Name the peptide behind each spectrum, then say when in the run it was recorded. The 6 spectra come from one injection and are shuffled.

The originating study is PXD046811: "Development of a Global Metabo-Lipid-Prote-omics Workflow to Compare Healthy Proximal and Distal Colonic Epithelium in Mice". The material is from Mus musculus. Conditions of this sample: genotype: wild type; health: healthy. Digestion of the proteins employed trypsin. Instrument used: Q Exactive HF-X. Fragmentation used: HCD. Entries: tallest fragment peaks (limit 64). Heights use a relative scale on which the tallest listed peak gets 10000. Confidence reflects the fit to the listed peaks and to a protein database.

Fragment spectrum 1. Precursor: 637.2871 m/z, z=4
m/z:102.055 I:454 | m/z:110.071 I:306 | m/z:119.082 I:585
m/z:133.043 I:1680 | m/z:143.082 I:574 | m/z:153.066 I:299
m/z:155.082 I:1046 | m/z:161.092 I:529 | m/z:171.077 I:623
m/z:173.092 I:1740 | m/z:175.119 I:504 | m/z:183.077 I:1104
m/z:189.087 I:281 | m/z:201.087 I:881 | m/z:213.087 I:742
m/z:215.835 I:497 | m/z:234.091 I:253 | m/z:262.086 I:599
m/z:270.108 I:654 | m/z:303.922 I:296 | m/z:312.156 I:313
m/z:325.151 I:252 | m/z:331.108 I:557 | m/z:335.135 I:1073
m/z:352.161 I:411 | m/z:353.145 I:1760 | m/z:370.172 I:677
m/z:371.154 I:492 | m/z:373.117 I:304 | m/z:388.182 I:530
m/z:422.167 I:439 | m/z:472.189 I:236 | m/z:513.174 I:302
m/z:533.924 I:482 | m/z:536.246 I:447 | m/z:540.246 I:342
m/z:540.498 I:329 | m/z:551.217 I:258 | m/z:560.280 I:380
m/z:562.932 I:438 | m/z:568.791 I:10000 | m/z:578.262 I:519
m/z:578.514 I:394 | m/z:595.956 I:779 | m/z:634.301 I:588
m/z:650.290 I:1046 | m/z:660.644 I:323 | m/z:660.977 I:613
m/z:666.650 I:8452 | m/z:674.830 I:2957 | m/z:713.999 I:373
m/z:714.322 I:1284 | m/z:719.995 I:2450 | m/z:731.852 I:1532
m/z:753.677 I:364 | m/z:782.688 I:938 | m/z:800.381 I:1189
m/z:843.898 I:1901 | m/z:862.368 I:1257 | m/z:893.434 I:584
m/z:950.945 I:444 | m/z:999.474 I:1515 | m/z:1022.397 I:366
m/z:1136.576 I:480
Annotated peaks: 568.791 y9^2, 666.650 y17^3, 674.830 y11^2, 719.995 y18^3, 843.898 y14^2, 173.092 a2, 133.043 C(cam) immonium, 731.852 y12^2, 999.474 y17^2, 800.381 y13^2, 183.077 b2-H2O, 650.290 int(PDVSHN), 782.688 y20^3, 201.087 b2, 595.956 y15^3, 213.087 int(PD), 270.108 b3-H2O, 171.077 int(ST-H2O), 262.086 int(TC[Carbamidomethyl]), 634.301 y16^3, 893.434 y15^2, 161.092 int(ST-CO), 175.119 y1, 371.154 b4-H2O, 533.924 y13^3, 1136.576 y9, 102.055 a1, 536.246 int(PDVSH), 950.945 y16^2, 562.932 y14^3, 560.280 y9-NH3^2, 753.677 y19^3, 312.156 int(PDV), 110.071 H immonium, 373.117 int(C[Carbamidomethyl]PD), 189.087 int(ST), 234.091 int(TC[Carbamidomethyl]-CO), 472.189 int(C[Carbamidomethyl]PDV)
Putative peptide: EASTC[Carbamidomethyl]PDVSHNPDPC[Carbamidomethyl]SLNPHRR (99%)
Elution time: 41.5 minutes

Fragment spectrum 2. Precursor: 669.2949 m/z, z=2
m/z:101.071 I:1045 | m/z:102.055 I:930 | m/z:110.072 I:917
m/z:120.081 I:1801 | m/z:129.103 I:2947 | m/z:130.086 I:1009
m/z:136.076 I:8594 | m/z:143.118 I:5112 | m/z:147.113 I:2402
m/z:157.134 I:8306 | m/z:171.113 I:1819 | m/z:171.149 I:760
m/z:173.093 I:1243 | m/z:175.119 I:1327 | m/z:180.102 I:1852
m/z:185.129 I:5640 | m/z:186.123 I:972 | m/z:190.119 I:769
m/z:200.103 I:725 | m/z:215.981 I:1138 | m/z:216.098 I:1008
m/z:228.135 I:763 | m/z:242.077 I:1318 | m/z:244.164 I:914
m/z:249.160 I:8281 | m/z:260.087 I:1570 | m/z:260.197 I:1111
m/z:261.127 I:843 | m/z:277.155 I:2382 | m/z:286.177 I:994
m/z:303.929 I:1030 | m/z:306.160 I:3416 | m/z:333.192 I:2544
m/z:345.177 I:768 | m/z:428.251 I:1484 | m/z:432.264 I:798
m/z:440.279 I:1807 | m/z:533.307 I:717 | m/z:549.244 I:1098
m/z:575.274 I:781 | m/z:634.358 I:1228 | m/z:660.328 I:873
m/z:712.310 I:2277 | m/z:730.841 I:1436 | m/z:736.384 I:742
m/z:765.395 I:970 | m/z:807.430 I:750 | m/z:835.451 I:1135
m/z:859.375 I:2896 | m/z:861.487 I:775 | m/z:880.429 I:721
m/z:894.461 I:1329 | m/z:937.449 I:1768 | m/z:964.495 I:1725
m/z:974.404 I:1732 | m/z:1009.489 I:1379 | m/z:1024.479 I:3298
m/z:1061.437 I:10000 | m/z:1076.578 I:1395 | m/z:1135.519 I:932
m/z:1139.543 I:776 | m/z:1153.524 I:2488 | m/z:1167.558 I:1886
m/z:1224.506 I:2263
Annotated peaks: 1061.437 y8, 136.076 Y immonium, 249.160 a2, 306.160 y2, 859.375 y6, 277.155 b2, 712.310 y5, 1224.506 y9, 120.081 F immonium, 974.404 y7, 175.119 y1, 549.244 y4, 101.071 Q immonium
Putative peptide: IYSDFYQDMR (99%)
Elution time: 72.9 minutes

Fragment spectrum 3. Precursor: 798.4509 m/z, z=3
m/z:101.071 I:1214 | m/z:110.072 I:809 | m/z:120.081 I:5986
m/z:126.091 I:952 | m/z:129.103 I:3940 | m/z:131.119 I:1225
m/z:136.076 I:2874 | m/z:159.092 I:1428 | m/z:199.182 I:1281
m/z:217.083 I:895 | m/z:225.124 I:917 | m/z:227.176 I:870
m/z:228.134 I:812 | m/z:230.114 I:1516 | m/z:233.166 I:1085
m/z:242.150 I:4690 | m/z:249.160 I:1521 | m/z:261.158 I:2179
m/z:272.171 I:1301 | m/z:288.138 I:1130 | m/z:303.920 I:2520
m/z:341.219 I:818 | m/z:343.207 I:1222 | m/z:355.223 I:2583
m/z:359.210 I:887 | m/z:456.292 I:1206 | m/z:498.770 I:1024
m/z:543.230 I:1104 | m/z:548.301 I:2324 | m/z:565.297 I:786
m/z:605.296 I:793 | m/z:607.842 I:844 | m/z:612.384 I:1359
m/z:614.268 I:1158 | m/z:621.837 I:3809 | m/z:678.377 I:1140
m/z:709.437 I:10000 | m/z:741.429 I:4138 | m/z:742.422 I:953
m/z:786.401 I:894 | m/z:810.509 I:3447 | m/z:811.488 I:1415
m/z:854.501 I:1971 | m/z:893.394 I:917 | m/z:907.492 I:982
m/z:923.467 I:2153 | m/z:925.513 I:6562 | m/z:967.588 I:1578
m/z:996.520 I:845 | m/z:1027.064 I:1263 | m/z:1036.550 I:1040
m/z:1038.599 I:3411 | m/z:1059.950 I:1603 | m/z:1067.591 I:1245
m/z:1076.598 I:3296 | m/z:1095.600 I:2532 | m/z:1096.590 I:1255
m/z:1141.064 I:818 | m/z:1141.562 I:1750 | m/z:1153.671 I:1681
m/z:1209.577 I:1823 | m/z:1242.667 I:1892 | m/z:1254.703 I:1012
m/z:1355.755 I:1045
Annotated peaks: 709.437 y7, 925.513 y9, 120.081 F immonium, 242.150 b2, 621.837 b10^2, 1038.599 y10, 1076.598 y19^2, 355.223 y7^2, 1095.600 b9, 548.301 b9^2, 261.158 int(FL), 1242.667 b10, 612.384 y6, 272.171 y2, 199.182 int(LL-CO), 1027.064 y18^2, 1067.591 y19-H2O^2, 343.207 y3, 101.071 Q immonium, 456.292 y4, 678.377 b11^2, 233.166 int(FL-CO), 1355.755 b11, 498.770 b8^2, 907.492 y9-H2O, 225.124 b2-NH3, 217.083 int(DT), 786.401 b6, 227.176 int(LL), 996.520 b8, 341.219 b3, 228.134 int(QV)
Putative peptide: IQVC[Carbamidomethyl]ERPLVFLLDTPGVLAPR (99%)
Elution time: 114.0 minutes

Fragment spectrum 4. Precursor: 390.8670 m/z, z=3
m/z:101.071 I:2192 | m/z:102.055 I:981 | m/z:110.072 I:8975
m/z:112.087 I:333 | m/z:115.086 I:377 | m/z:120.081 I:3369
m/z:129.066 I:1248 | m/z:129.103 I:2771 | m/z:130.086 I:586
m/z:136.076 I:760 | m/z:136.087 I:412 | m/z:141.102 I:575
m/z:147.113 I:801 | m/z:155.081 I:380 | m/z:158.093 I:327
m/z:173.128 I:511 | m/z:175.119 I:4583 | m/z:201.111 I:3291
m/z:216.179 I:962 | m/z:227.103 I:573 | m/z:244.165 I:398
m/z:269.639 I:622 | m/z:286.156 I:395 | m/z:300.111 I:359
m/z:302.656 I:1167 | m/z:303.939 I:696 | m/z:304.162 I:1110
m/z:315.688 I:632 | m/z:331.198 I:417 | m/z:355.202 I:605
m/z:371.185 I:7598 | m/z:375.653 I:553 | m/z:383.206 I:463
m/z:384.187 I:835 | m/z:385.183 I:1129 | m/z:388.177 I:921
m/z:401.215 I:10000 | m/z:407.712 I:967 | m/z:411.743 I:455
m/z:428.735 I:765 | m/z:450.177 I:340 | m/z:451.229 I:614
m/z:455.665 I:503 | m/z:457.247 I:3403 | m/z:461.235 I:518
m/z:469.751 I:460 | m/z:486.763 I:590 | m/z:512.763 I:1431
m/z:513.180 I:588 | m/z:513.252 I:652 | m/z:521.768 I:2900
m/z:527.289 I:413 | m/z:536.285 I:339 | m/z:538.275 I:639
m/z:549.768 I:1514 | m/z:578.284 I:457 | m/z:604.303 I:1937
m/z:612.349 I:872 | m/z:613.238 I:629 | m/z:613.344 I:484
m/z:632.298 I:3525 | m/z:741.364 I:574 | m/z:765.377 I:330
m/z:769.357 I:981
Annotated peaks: 175.119 y1, 457.247 y8^2, 521.768 y9^2, 101.071 a2, 512.763 y9-H2O^2, 129.066 b2, 102.055 E immonium, 428.735 y7^2, 513.252 y9-NH3^2, 315.688 y5^2, 613.344 y5-NH3, 112.087 R-NH3 immonium, 158.093 y1-NH3
Putative peptide: GAEGPEADRLR (99%)
Elution time: 32.2 minutes

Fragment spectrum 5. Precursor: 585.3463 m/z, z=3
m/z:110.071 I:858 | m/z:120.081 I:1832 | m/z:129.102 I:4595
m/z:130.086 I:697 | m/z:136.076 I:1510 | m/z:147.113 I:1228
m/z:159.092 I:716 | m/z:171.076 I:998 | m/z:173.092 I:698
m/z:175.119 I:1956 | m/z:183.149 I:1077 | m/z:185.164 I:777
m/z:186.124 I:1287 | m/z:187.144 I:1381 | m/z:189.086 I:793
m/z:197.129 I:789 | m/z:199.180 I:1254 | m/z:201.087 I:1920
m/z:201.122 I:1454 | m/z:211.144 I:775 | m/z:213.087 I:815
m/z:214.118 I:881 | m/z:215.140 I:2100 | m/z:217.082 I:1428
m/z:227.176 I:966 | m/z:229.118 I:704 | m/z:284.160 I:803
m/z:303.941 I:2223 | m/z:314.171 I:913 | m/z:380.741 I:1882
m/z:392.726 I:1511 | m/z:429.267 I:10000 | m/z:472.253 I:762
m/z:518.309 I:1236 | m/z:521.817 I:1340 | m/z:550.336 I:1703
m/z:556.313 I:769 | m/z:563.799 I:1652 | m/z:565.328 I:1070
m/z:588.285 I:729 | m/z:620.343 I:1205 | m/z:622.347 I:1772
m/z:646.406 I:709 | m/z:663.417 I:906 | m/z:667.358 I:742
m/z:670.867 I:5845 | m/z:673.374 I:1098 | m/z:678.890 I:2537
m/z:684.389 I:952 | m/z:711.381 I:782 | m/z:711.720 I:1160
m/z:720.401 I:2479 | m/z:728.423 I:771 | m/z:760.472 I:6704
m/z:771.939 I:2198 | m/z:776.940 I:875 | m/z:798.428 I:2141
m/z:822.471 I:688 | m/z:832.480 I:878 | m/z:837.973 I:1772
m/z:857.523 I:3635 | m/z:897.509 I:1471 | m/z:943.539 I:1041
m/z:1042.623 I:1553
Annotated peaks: 429.267 y7^2, 760.472 y6, 857.523 y7, 798.428 b7, 175.119 y1, 380.741 y6^2, 550.336 y4, 136.076 Y immonium, 897.509 b8, 186.124 a2, 663.417 y5, 214.118 b2, 556.313 b5
Putative peptide: NVDKVLEVPPIVYLR (99%)
Elution time: 100.1 minutes

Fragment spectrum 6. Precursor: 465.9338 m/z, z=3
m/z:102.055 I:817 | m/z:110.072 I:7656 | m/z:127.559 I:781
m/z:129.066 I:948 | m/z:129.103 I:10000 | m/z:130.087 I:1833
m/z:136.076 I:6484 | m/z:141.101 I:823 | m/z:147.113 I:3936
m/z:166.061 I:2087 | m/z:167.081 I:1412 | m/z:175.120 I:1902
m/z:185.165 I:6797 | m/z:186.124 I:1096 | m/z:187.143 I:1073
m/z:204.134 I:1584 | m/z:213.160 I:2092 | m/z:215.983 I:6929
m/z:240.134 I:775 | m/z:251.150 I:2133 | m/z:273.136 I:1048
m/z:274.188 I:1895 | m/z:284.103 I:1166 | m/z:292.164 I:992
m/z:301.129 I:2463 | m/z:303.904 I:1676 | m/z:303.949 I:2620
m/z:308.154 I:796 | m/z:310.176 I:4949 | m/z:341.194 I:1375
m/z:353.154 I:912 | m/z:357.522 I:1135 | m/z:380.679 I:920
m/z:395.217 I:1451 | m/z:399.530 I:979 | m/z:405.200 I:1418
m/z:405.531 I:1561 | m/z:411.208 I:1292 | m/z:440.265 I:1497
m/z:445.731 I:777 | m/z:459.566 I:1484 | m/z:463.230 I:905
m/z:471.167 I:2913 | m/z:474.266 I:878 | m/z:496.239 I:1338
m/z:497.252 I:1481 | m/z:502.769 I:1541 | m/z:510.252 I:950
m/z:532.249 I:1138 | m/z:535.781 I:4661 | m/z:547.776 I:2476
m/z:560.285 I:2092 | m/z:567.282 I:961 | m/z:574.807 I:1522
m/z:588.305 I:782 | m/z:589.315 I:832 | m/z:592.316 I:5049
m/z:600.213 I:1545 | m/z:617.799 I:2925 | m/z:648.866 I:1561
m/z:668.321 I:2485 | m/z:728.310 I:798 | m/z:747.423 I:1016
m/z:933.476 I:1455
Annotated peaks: 129.103 y1-H2O, 110.072 H immonium, 185.165 a2, 592.316 y11^2, 535.781 y10^2, 147.113 y1, 213.160 b2, 130.087 y1-NH3, 204.134 y2, 648.866 y12^2, 440.265 y4, 933.476 y9, 395.217 y11^3, 341.194 y3, 357.522 y10^3, 186.124 y2-H2O, 747.423 y7, 102.055 E immonium
Putative peptide: VILHGEHAVVHGK (99%)
Elution time: 29.3 minutes